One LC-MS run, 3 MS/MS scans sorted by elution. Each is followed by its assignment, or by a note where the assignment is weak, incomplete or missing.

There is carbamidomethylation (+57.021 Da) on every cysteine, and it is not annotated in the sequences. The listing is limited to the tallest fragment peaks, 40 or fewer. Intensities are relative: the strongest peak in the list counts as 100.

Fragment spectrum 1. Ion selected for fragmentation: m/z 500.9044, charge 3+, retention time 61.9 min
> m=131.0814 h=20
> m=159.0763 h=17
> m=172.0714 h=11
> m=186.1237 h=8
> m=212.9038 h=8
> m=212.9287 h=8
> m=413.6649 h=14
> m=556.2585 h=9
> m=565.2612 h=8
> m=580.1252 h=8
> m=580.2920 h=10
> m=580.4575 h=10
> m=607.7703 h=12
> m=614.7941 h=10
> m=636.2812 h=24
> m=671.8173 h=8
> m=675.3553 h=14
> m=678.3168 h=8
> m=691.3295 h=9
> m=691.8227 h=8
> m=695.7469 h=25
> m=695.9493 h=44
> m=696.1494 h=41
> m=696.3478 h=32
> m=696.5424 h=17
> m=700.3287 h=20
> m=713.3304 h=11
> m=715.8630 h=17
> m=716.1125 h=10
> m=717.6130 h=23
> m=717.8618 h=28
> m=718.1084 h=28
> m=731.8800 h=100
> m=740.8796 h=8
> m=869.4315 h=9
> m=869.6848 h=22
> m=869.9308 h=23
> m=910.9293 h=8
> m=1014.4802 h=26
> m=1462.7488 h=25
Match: TGNVTVTDLGPFGGK plus a calcium ion in place of two protons (+37.947 Da), site not determined
Est. probability: 40%
Fragment assignments: 131.08 y3++; 159.08 b2+; 186.12 y2-H2O+; 556.26 y11-H2O++; 565.26 y11++; 614.79 y12++; 671.82 y13++; 691.33 y14-H2O++; 691.82 y14-NH3++; 700.33 y14++

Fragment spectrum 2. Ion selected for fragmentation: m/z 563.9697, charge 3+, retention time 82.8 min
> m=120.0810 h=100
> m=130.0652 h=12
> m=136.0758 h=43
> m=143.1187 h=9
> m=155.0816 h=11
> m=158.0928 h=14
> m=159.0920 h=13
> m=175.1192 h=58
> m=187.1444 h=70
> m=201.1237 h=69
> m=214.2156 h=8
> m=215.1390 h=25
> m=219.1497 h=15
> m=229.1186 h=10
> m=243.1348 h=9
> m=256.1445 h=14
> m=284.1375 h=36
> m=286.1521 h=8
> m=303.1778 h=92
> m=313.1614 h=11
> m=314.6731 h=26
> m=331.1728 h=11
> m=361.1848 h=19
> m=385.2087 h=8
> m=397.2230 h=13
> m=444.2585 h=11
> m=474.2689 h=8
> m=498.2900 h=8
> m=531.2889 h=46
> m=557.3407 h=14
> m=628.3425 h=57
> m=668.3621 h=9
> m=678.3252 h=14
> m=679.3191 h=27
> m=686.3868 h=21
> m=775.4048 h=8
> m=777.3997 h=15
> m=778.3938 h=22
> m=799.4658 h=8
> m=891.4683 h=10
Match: TITSIPWIVFNN[Deamidated]QR
Est. probability: 85%
PTMs: deamidation on N12
Intensity explained: 60%
Order not shown by the fragments: T1-I2, T3-W7, I8-V9, F10-N12
Fragment assignments: 120.08 F immonium; 158.09 y1-NH3+; 159.09 W immonium; 175.12 y1+; 187.14 a2+; 201.12 internal-SI; 215.14 b2+; 256.14 internal-PW-CO; 284.14 internal-PW; 286.15 y2-NH3+; 303.18 y2+; 361.18 internal-VFN; 385.21 b4-H2O+; 397.22 internal-IPW; 474.27 internal-IVFN; 498.29 b5-H2O+; 679.32 y5+; 891.47 y7+

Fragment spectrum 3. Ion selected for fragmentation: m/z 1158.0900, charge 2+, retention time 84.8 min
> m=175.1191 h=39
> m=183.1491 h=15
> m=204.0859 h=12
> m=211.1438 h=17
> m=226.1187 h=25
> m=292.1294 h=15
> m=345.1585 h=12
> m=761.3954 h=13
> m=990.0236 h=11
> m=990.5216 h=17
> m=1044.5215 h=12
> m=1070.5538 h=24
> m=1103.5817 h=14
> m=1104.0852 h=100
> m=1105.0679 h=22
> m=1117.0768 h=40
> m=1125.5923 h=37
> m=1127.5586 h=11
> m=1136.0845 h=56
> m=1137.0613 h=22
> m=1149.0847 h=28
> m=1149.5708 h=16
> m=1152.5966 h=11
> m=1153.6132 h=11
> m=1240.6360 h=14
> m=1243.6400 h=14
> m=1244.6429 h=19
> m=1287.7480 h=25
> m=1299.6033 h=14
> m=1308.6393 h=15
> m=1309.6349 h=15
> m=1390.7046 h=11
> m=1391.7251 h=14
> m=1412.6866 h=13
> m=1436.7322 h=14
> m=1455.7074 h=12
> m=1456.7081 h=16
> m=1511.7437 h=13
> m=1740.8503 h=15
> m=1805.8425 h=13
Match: IIGPQSDFFSN[Deamidated]M[Oxidation]VVEAAMAIR as its M+2 isotope
Est. probability: 50%
Close rivals: KDLYANVVLSGGTTMFSGIADR (prob. 15%)
Fragment assignments for the leading candidate: 175.12 y1+; 761.40 y7+; 1308.64 y12+; 1309.63 y12+ isotope; 1455.71 y13+; 1456.71 y13+ isotope; 1805.84 b17-H2O+

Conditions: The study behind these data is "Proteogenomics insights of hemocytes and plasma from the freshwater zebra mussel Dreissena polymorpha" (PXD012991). Sample species: Dreissena polymorpha. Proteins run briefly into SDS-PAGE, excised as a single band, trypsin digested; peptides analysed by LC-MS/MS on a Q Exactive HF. For digestion, trypsin was used.